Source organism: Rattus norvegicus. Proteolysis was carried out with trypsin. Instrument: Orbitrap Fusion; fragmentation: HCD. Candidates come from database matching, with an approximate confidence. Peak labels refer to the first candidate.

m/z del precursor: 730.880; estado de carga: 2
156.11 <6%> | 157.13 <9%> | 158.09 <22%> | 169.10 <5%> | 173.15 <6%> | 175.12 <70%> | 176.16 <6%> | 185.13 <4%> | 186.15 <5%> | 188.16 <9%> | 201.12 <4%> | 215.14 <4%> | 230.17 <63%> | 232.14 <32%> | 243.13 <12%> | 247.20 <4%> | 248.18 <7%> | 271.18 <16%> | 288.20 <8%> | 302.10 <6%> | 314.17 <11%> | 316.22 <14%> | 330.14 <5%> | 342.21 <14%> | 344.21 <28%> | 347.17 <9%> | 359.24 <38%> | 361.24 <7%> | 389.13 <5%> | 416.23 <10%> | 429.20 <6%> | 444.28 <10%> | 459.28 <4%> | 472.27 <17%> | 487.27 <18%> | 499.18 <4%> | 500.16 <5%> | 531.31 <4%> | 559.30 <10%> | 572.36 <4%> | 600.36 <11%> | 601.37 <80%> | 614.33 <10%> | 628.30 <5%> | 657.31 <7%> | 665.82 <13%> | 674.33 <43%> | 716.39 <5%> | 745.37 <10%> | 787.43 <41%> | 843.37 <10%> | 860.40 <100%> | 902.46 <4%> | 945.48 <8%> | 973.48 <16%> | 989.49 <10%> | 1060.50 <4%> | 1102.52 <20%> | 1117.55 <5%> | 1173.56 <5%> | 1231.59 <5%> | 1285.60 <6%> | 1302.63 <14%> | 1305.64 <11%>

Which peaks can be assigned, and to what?
| m/z | ion |
|---|---|
| 175.12 | y1 +R |
| 288.20 | y2 +L |
| 359.24 | y3 +A |
| 601.37 | y5 +LE |
| 716.39 | y6 +D |
| 787.43 | y7 +A |
| 902.46 | y8 +D |
| 989.49 | y9 +S |
| 1117.55 | y10 +Q |
| 344.21 | b1 +[+229.1629]-N |
| 472.27 | b2 +Q |
| 559.30 | b3 +S |
| 674.33 | b4 +D |
| 745.37 | b5 +A |
| 860.40 | b6 +D |
| 973.48 | b7 +L |
| 1102.52 | b8 +E |
| 1173.56 | b9 +A |
| 158.09 | y1-NH3 |
| 271.18 | y2-NH3 |
| 342.21 | y3-NH3 |
| 657.31 | b4-NH3 |
| 843.37 | b6-NH3 |
| 316.22 | a1 |
| 444.28 | a2 |
| 531.31 | a3 |
| 945.48 | a7 |
| 157.13 | internal AL-CO |
| 185.13 | internal AL |
| 215.14 | internal LE-CO |
| 243.13 | internal LE |
| 302.10 | internal DAD |
| 314.17 | internal LEA |
| 389.13 | internal SDAD |
| 429.20 | internal ADLE |
| 230.17 | whole tag |

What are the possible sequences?
1. [+229.1629]-NQSDADLEALR: 0.99

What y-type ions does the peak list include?
y1, y2, y3, y5, y6, y7, y8, y9 and y10.

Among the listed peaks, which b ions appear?
b1, b2, b3, b4, b5, b6, b7, b8 and b9.

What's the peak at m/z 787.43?
m/z 787.43 is y7: the last 7 residues (ADLEALR), charge 1+.

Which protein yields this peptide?
Tumor protein p53 binding protein, 2 (Tp53bp2, A0A8I6AMB5), residues 714 to 724.